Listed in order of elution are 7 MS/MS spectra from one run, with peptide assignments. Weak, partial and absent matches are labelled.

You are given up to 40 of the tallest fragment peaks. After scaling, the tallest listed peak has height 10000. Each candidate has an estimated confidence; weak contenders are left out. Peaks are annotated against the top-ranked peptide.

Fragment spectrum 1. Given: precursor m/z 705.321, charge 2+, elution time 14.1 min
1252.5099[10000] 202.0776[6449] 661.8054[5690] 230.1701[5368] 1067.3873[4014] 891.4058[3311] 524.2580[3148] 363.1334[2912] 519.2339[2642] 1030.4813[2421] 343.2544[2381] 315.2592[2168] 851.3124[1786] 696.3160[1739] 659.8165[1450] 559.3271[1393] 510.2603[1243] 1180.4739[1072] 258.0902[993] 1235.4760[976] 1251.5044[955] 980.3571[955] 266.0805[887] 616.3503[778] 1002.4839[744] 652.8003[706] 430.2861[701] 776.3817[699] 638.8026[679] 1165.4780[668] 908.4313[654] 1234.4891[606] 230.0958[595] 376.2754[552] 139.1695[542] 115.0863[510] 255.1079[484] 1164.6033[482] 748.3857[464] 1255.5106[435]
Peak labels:
y2 +C(+57.02)S 266.0805
y3 +P 363.1334
y4 +R 519.2339
y7 +GC(+57.02)D 851.3124
y8 +E 980.3571
y9 +S 1067.3873
b1 +(+229.16)-I 343.2544
b2 +S 430.2861
b3 +E 559.3271
b4 +G 616.3503
b5 +C(+57.02) 776.3817
b6 +D 891.4058
b7 2+ +R 524.2580
b9 2+ +PC(+57.02) 652.8003
b7-NH3 1030.4813
a1 315.2592
a5 748.3857
parent-H2O 2+ 696.3160
int PC(+57.02)-CO 230.0958
int PC(+57.02) 258.0902
tag ion 230.1701
Peptide call: (+229.16)-ISEGC(+57.02)DRPC(+57.02)S
ID confidence: 99%
Other candidates: nothing close
Molecular formula: C52[13C]4H93N16[15N]O21S2 | Calculated mass: 1408.6278 Da | Bond coverage: 9 of 9 | Cleavage: one end was not made by the enzyme

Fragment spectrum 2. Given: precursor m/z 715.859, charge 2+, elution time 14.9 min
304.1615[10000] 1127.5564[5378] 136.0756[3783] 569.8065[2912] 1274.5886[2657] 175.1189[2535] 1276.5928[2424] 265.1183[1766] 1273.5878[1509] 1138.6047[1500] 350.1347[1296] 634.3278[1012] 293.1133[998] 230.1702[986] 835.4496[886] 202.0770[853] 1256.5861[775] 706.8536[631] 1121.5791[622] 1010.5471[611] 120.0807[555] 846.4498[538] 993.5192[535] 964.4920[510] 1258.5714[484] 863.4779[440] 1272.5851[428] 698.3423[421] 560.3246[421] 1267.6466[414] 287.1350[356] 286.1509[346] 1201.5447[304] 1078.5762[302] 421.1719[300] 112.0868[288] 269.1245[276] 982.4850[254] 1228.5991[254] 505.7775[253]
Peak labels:
y1 +R 175.1189
y2 +E 304.1615
y5 +SK(+229.16)D 863.4779
y6 +F 1010.5471
y6 2+ 505.7775
y8 +GA 1138.6047
y8 2+ 569.8065
y9 +E 1267.6466
y9 2+ 634.3278
b2 +YE 293.1133
b3 +G 350.1347
b4 +A 421.1719
b8 1127.5564
y2-H2O 286.1509
y2-NH3 287.1350
y5-NH3 846.4498
y6-NH3 993.5192
y8-NH3 1121.5791
a2 265.1183
parent-H2O 2+ 706.8536
int SK(+229.16)D 560.3246
imm(R-NH3) 112.0868
imm(F) 120.0807
imm(Y) 136.0756
tag ion 230.1702
Peptide call: YEGAFSK(+229.16)DER
ID confidence: 99%
Other candidates: nothing close
Molecular formula: C60[13C]4H96N15[15N]O21 | Calculated mass: 1429.7040 Da | Bond coverage: 7 of 9

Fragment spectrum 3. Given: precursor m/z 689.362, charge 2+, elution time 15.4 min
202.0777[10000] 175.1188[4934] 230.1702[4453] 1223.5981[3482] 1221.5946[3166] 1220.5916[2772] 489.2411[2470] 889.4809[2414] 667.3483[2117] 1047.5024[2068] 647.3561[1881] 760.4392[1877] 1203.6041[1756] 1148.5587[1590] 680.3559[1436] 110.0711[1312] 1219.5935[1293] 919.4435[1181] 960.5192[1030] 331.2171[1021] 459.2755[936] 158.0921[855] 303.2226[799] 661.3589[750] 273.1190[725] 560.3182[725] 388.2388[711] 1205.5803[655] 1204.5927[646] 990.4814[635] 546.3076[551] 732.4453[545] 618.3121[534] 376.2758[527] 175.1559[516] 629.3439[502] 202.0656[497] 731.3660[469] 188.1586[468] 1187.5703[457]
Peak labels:
y1 +R 175.1188
y4 +AQD 489.2411
y6 +LE 731.3660
y8 +ST 919.4435
y9 +A 990.4814
y10 +G 1047.5024
b1 +(+229.16)-T 331.2171
b2 +G 388.2388
b3 +A 459.2755
b4 +S 546.3076
b5 +T 647.3561
b6 +L 760.4392
b7 +E 889.4809
b8 +A 960.5192
b10 +QD 1203.6041
y1-NH3 158.0921
y2-NH3 273.1190
b5-H2O 629.3439
a1 303.2226
a6 732.4453
parent-H2O 2+ 680.3559
tag ion 230.1702
Peptide call: (+229.16)-TGASTLEAQDR
ID confidence: 99%
Other candidates: nothing close
Molecular formula: C53[13C]4H97N16[15N]O22 | Calculated mass: 1376.7099 Da | Bond coverage: 9 of 10 | Cleavage: one end was not made by the enzyme

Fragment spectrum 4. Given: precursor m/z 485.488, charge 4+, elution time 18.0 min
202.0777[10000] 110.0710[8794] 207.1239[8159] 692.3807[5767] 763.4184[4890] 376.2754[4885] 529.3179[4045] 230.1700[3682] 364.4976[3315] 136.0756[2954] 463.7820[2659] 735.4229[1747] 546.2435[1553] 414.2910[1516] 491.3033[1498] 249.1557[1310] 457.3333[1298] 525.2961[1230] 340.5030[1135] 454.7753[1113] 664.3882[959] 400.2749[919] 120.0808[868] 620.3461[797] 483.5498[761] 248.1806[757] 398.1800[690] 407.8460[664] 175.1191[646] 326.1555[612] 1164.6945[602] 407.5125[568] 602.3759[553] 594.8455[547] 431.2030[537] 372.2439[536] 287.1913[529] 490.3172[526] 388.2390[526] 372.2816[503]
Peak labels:
y1 +K(+229.16) 376.2754
y2 +D 491.3033
y3 +E 620.3461
b2 +(+229.16)-AS 388.2390
b3 +H 525.2961
b7 2+ 546.2435
b7 3+ 364.4976
b8 3+ +E 407.5125
b10 3+ +VE 483.5498
imm(H) 110.0710
imm(Y) 136.0756
tag ion 230.1700
b8 3+ iso1 407.8460
Peptide call: (+229.16)-ASHYIHDEVEDK(+229.16), carrying a calcium ion in place of two protons (+37.947 Da) at an undetermined site
ID confidence: 90%
Other candidates: nothing close

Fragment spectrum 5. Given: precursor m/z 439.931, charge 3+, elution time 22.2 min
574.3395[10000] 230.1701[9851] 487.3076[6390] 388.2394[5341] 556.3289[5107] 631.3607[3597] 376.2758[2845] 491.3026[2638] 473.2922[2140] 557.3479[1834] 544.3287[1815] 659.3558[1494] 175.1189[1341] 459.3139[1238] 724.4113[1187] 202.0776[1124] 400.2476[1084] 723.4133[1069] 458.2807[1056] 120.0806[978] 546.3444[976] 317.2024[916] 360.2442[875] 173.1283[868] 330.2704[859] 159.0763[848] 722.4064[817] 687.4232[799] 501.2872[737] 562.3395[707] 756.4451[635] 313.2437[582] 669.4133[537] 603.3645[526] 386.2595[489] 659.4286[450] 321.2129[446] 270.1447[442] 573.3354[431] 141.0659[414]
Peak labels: no assignments
Peptide call: no reliable match

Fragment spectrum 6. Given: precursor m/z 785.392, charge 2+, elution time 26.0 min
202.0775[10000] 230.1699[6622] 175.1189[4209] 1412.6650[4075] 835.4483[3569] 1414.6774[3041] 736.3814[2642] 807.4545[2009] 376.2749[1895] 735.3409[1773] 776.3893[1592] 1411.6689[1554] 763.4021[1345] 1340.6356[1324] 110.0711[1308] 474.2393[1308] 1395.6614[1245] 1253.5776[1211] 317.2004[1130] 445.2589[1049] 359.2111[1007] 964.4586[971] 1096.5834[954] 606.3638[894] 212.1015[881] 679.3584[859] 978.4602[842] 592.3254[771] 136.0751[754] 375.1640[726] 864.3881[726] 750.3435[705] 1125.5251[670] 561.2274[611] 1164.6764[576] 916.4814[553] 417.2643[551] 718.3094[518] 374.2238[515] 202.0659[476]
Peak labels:
y1 +R 175.1189
y6 735.3409
y9 +SGV 978.4602
y10 +F 1125.5251
y12 +GA 1253.5776
b1 +(+229.16)-S 317.2004
b2 +G 374.2238
b3 +A 445.2589
b4 +F 592.3254
b5 +S 679.3584
b6 +G 736.3814
b7 +V 835.4483
b12 1395.6614
y6-NH3 718.3094
a3 417.2643
a7 807.4545
parent-H2O 2+ 776.3893
int PNY 375.1640
int PNYAD 561.2274
imm(Y) 136.0751
tag ion 230.1699
Peptide call: (+229.16)-SGAFSGVPNYADR
ID confidence: 90%
Other candidates: nothing close
Molecular formula: C66[13C]4H105N18[15N]O22 | Calculated mass: 1568.7786 Da | Bond coverage: 8 of 12 | Cleavage: one end was not made by the enzyme

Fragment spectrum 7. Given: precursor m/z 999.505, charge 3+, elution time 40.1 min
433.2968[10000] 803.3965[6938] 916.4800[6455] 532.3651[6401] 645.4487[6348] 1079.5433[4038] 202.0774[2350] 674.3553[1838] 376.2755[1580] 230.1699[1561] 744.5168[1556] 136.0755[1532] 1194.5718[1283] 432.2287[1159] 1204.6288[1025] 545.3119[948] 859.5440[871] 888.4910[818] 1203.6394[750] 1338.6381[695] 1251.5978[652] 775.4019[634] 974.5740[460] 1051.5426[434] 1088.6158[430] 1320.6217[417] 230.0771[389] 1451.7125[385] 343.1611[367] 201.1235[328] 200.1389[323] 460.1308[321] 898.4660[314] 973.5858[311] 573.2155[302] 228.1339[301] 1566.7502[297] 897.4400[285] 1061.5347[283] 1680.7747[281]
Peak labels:
y1 +K(+229.16) 376.2755
y2 +G 433.2968
y3 +V 532.3651
y4 +L 645.4487
y5 +V 744.5168
y6 +D 859.5440
y7 +N 973.5858
y8 +D 1088.6158
y9 +D 1203.6394
b2 +(+229.16)-SD 432.2287
b3 +L 545.3119
b4 +E 674.3553
b5 +E 803.3965
b6 +I 916.4800
b7 +Y 1079.5433
b8 +N(+0.98) 1194.5718
b9 +G 1251.5978
b11 +SL 1451.7125
b13 +N(+0.98)N 1680.7747
b6-H2O 898.4660
b7-H2O 1061.5347
b10-H2O 1320.6217
a5 775.4019
a6 888.4910
a7 1051.5426
int NL-CO 200.1389
int SL 201.1235
int NL 228.1339
int N(+0.98)N 230.0771
int LN(+0.98)N 343.1611
int DDND 460.1308
imm(Y) 136.0755
tag ion 230.1699
Peptide call: (+229.16)-SDLEEIYN(+0.98)GSLN(+0.98)NLDDNDVLVGK(+229.16)
ID confidence: 75%
Other candidates: (+229.16)-SDLEEIYN(+0.98)GSLNN(+0.98)LDDNDVLVGK(+229.16) (25%)
The doubt is over which residue is modified.

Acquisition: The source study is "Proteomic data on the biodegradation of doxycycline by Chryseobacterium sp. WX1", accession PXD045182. Organism(s): Chryseobacterium sp. P567. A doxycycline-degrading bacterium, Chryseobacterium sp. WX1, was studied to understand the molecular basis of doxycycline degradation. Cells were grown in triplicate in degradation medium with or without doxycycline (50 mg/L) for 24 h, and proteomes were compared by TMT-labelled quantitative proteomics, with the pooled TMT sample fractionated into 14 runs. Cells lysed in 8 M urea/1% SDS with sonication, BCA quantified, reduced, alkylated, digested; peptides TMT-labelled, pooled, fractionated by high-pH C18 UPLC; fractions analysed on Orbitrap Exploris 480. Sample conditions: strain: WX1; material: cells; time: 24 h; medium: doxycycline degradation medium. Enzyme used for proteolysis: trypsin. The instrument in this experiment was Orbitrap Exploris 480; ions were fragmented by HCD.